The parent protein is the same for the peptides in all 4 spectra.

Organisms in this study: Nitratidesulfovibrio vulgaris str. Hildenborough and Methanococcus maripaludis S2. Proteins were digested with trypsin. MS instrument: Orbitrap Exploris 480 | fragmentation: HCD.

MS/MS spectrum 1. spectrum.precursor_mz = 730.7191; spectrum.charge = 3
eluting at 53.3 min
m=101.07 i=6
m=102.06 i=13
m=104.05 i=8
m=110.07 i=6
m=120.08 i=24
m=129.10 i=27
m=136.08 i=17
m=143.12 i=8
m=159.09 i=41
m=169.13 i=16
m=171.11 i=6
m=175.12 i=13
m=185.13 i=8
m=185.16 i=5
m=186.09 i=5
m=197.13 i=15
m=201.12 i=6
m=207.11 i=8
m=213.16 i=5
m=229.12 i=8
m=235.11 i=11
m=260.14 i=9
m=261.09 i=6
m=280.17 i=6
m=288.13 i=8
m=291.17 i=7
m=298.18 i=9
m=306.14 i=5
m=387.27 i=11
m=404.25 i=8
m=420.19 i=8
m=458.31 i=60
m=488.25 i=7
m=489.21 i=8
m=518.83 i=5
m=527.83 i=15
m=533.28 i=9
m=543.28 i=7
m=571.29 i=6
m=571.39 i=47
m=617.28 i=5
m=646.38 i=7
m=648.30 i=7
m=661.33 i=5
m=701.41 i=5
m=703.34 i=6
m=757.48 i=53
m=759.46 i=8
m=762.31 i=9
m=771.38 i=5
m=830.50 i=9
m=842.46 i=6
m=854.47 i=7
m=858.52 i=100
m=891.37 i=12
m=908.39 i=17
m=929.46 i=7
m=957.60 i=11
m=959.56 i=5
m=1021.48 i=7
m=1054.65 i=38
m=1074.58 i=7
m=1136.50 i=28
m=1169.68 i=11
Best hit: YAANLDMEIDPVTWIAIVR
Match confidence: near certain, 99%
Marked peaks: [(102.06, "immonium E"), (104.05, "immonium M"), (136.08, "immonium Y"), (159.09, "immonium W"), (169.13, "PV-CO internal"), (175.12, "y(1)"), (185.13, "IA internal"), (185.16, "IV-CO internal"), (186.09, "AN internal"), (197.13, "PV internal"), (201.12, "VT internal"), (207.11, "a(2)"), (213.16, "IV internal"), (229.12, "LD internal"), (235.11, "b(2)"), (261.09, "ME internal"), (280.17, "PVT-H2O internal"), (288.13, "b(3)-H2O"), (298.18, "PVT internal"), (306.14, "b(3)"), (387.27, "y(3)"), (420.19, "b(4)"), (458.31, "y(4)"), (489.21, "LDME internal"), (518.83, "y(9)-H2O++"), (527.83, "y(9)++"), (533.28, "b(5)"), (571.39, "y(5)"), (648.30, "b(6)"), (757.48, "y(6)"), (762.31, "b(7)-NH3"), (858.52, "y(7)"), (891.37, "b(8)-NH3"), (908.39, "b(8)"), (957.60, "y(8)"), (1021.48, "b(9)"), (1054.65, "y(9)"), (1136.50, "b(10)"), (1169.68, "y(10)")]

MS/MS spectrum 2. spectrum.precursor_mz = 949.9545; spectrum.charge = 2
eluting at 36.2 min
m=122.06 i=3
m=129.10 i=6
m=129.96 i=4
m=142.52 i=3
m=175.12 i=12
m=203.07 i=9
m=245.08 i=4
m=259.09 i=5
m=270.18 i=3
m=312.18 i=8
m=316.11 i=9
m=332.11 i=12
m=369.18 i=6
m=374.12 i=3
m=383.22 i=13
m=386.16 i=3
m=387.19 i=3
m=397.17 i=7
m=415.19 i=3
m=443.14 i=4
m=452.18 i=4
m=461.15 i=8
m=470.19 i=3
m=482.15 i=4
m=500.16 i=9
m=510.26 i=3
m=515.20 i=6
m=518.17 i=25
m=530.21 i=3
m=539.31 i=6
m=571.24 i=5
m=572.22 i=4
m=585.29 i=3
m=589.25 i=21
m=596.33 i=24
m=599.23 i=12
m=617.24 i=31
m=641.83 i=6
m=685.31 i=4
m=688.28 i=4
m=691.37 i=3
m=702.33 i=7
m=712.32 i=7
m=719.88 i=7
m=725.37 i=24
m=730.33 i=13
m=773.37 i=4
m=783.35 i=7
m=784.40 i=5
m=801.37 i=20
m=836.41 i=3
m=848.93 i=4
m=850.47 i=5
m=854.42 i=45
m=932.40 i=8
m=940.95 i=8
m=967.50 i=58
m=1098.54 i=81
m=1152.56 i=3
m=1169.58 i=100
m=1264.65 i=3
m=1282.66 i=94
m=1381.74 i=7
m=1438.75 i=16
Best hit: SDEEGVLAMLEEGGVAHR
Match confidence: near certain, 99%
Marked peaks: [(175.12, "y(1)"), (203.07, "b(2)"), (245.08, "DE internal"), (259.09, "EE internal"), (270.18, "GVL internal"), (312.18, "y(2)"), (316.11, "EEG internal"), (332.11, "b(3)"), (374.12, "DEE internal"), (383.22, "y(3)"), (443.14, "b(4)-H2O"), (461.15, "b(4)"), (500.16, "b(5)-H2O"), (518.17, "b(5)"), (539.31, "y(5)"), (585.29, "y(11)++"), (589.25, "a(6)"), (596.33, "y(6)"), (599.23, "b(6)-H2O"), (617.24, "b(6)"), (641.83, "y(12)++"), (691.37, "y(13)++"), (712.32, "b(7)-H2O"), (719.88, "y(14)++"), (725.37, "y(7)"), (730.33, "b(7)"), (773.37, "a(8)"), (783.35, "b(8)-H2O"), (784.40, "y(15)++"), (801.37, "b(8)"), (836.41, "y(8)-H2O"), (848.93, "y(16)++"), (854.42, "y(8)"), (932.40, "b(9)"), (940.95, "precursor-H2O++"), (967.50, "y(9)"), (1098.54, "y(10)"), (1152.56, "y(11)-NH3"), (1169.58, "y(11)"), (1264.65, "y(12)-H2O"), (1282.66, "y(12)"), (1381.74, "y(13)"), (1438.75, "y(14)")]

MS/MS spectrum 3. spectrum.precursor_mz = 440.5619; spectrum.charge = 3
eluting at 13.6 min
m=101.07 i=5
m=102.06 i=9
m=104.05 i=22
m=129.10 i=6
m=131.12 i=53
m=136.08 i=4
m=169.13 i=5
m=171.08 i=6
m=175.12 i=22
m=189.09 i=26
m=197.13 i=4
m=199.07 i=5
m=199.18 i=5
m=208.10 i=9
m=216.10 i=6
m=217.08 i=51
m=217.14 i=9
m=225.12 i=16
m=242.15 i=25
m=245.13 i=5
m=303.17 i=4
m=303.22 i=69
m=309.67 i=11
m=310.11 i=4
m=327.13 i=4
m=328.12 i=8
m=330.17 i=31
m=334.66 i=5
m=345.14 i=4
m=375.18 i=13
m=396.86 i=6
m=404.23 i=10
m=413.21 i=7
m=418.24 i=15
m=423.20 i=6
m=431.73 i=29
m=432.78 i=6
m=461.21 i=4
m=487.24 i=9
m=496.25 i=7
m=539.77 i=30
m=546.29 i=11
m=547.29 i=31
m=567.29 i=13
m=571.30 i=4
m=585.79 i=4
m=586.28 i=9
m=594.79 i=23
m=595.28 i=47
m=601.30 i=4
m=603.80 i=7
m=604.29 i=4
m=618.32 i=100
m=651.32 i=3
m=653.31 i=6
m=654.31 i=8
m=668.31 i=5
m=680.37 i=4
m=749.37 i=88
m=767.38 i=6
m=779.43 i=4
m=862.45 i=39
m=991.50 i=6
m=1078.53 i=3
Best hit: LQSELMAEDKR
Match confidence: near certain, 99%
Marked peaks: [(101.07, "immonium Q"), (102.06, "immonium E"), (104.05, "immonium M"), (175.12, "y(1)"), (189.09, "SE-CO internal"), (199.07, "SE-H2O internal"), (216.10, "QS internal"), (217.08, "SE internal"), (217.14, "LM-CO internal"), (225.12, "b(2)-NH3"), (242.15, "b(2)"), (245.13, "LM internal"), (303.22, "y(2)"), (309.67, "y(5)++"), (327.13, "QSE-H2O internal"), (330.17, "SEL internal"), (345.14, "QSE internal"), (375.18, "y(6)++"), (418.24, "y(3)"), (431.73, "y(7)++"), (461.21, "SELM internal"), (487.24, "y(8)-H2O++"), (496.25, "y(8)++"), (539.77, "y(9)++"), (547.29, "y(4)"), (571.30, "b(5)"), (594.79, "y(10)-H2O++"), (595.28, "y(10)-NH3++"), (601.30, "y(5)-NH3"), (603.80, "y(10)++"), (618.32, "y(5)"), (749.37, "y(6)"), (862.45, "y(7)"), (991.50, "y(8)"), (1078.53, "y(9)")]

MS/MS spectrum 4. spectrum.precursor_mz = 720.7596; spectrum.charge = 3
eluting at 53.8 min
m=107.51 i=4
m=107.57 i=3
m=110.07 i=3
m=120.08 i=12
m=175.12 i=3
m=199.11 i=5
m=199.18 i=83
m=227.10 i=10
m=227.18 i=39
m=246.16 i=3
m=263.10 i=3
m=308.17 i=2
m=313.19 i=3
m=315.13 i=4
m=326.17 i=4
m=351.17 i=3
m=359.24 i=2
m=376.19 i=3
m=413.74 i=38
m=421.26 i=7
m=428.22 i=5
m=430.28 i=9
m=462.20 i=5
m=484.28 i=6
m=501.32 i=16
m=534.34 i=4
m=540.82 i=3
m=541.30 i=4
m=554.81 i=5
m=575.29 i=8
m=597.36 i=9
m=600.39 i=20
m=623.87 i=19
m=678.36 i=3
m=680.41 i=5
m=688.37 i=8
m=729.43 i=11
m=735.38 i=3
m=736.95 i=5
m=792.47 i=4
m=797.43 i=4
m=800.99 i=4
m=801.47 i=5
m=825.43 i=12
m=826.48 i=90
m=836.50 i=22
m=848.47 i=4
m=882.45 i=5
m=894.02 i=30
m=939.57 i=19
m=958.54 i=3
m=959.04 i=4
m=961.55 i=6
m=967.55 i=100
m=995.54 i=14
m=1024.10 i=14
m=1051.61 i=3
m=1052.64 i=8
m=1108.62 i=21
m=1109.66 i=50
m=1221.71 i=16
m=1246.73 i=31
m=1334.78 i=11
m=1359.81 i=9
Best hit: LLFDAQLLHGLLPEVAALAR
Match confidence: near certain, 99%
Marked peaks: [(110.07, "immonium H"), (120.08, "immonium F"), (175.12, "y(1)"), (199.11, "PE-CO internal"), (199.18, "a(2)"), (227.10, "PE internal"), (227.18, "b(2)"), (246.16, "y(2)"), (263.10, "FD internal"), (308.17, "LHG internal"), (313.19, "AQL internal"), (315.13, "DAQ internal"), (326.17, "PEV internal"), (359.24, "y(3)"), (376.19, "LFD internal"), (413.74, "y(8)++"), (421.26, "LLHG internal"), (428.22, "DAQL internal"), (430.28, "y(4)"), (462.20, "FDAQ internal"), (501.32, "y(5)"), (554.81, "b(10)++"), (600.39, "y(6)"), (623.87, "y(12)++"), (680.41, "y(13)++"), (688.37, "b(6)"), (729.43, "y(7)"), (736.95, "y(14)++"), (792.47, "y(15)-NH3++"), (800.99, "y(15)++"), (826.48, "y(8)"), (836.50, "y(16)++"), (894.02, "y(17)++"), (939.57, "y(9)"), (958.54, "y(18)-H2O++"), (959.04, "y(18)-NH3++"), (967.55, "y(18)++"), (1024.10, "y(19)++"), (1051.61, "b(9)"), (1052.64, "y(10)"), (1108.62, "b(10)"), (1109.66, "y(11)"), (1221.71, "b(11)"), (1246.73, "y(12)"), (1359.81, "y(13)")]

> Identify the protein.
HD domain protein (DVU_2903, Q727F2, Nitratidesulfovibrio vulgaris).

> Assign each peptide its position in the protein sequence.
LQSELMAEDKR (29-39), SDEEGVLAMLEEGGVAHR (63-80), YAANLDMEIDPVTWIAIVR (163-181), LLFDAQLLHGLLPEVAALAR (213-232).

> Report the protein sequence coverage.
A total of 68 of 442 residues (15%).